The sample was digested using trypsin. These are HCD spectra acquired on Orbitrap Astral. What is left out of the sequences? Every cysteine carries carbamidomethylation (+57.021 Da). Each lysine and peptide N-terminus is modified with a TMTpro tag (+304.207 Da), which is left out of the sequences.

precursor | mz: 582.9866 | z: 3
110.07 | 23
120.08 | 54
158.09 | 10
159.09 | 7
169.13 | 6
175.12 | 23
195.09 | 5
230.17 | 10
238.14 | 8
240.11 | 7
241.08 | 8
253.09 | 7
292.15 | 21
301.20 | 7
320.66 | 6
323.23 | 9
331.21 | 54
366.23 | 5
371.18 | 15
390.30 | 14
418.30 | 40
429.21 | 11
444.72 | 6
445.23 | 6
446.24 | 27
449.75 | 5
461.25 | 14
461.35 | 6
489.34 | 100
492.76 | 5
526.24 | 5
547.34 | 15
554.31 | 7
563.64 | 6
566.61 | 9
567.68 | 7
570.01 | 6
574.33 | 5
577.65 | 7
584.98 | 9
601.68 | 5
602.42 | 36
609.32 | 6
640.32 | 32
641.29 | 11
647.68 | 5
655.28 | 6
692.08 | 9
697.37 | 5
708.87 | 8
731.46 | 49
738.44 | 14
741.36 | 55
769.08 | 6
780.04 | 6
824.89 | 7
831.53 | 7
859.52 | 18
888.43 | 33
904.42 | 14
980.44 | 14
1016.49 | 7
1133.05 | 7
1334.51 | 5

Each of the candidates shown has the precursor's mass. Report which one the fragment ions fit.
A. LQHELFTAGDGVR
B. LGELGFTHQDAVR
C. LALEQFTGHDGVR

LALEQFTGHDGVR, option C.

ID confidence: secure
Fragment ions: 110.07 -> immonium H, 120.08 -> immonium F, 158.09 -> y1-NH3, 175.12 -> y1, 195.09 -> int(GH), 253.09 -> int(HD), 292.15 -> y5++, 320.66 -> y6++, 331.21 -> y3, 371.18 -> y7++, 390.30 -> a1, 418.30 -> b1, 429.21 -> y4-NH3, 444.72 -> y8++, 446.24 -> y4, 461.35 -> a2, 489.34 -> b2, 602.42 -> b3, 640.32 -> y6, 708.87 -> b10++, 731.46 -> b4, 741.36 -> y7, 831.53 -> a5, 859.52 -> b5, 888.43 -> y8, 1016.49 -> y9